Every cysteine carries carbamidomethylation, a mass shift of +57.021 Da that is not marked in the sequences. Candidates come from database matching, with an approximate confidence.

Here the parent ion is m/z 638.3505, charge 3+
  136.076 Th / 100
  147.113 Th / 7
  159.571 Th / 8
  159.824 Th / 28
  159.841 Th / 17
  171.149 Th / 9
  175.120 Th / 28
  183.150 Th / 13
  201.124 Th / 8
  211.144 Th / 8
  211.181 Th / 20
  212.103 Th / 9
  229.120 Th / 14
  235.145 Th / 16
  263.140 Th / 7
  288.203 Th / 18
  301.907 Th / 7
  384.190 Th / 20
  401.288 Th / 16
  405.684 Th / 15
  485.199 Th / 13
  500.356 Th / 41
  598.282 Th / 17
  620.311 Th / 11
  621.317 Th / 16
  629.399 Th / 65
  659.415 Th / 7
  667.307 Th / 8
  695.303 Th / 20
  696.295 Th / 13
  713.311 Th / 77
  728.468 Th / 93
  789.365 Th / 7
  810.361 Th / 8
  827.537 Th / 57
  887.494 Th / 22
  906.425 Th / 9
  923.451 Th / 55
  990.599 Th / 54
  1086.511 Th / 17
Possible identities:
  PNSGELDPLYVVEVLLR [0.99]
PTMs: none; Molecular formula: C87H141N21O27; Monoisotopic mass: 1912.0306 Da; Backbone bonds with an ion: 13 of 16; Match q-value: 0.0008; Protein match: Exosome RNA helicase MTR4 (MTREX, P42285); Species: Homo sapiens; Measured neutral mass: 1912.030 Da; Stretches of unproven order: P1-N2, S3-E5
Peak annotations: immonium Y (136.076); y6 (728.468); b7 (713.311); y5 (629.399); y7 (827.537); b9 (923.451); y8 (990.599); y4 (500.356); y1 (175.120); b7-H2O (695.303); y2 (288.203); b10 (1086.511); b6 (598.282); y3 (401.288); internal YV-CO (235.145); internal LD (229.120); internal PL-CO (183.150); b5 (485.199); b2 (212.103); b9-NH3 (906.425); internal LD-CO (201.124); b8 (810.361); internal PL (211.144); internal YV (263.140)

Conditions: Derived from Homo sapiens. Recorded for this sample: time: 3 h; method: label-free. Digest: trypsin. Fragmentation technique: HCD.